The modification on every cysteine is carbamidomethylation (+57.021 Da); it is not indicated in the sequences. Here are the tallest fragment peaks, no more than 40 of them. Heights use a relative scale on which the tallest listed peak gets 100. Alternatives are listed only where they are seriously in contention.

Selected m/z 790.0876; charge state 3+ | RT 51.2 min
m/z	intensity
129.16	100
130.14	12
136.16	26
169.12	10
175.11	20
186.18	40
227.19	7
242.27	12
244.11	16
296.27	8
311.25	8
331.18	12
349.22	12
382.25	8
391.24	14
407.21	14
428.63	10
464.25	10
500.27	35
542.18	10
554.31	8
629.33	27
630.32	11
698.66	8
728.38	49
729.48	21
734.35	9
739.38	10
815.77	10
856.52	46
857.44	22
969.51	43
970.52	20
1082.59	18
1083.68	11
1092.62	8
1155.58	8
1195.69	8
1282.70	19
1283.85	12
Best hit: GKYDQFYALSLILKVEGMHR
Match probability: 0.99
PTMs: none | Elemental formula: C109H170N28O29S | Monoisotopic mass: 2367.2409 Da | Precursor error: +0.0 ppm | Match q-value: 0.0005 | Protein match: Susd and RagB outer membrane lipoprotein (BB050_03030, A0AAC9GIZ0) | Residues: 128-147 | Residues whose order the peaks leave open: G1-K2, Q5-F6, G17-H19
Peak annotations: Y immonium = 136.16, b2-17 = 169.12, y1 = 175.11, b2 = 186.18, b3-18 = 331.18, b3 = 349.22, y11^3 or y7^2 = 428.63, b4 = 464.25, y4 = 500.27, y5 = 629.33, y5 iso1 = 630.32, y12^2 = 698.66, y6 = 728.38, y6 iso1 = 729.48, y13^2 = 734.35, b6 = 739.38, y14^2 = 815.77, y7 = 856.52, y7 iso1 = 857.44, y8 = 969.51, y8 iso1 = 970.52, y9 = 1082.59, y9 iso1 = 1083.68, b10-18 = 1155.58, y10 = 1195.69, y11 = 1282.70, y11 iso1 = 1283.85

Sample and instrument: The sample analysed here came from Flavobacterium sp. 316. Sample details: strain: DSM2064 (UW101); treatment: phosphate replete; dose: 1.4 mM KH2PO4; medium: Minimal A medium with glucose. Peptides were produced with trypsin as the protease. MS/MS acquired on Orbitrap Fusion ETD. Fragment m/z values are accurate only to about 0.5.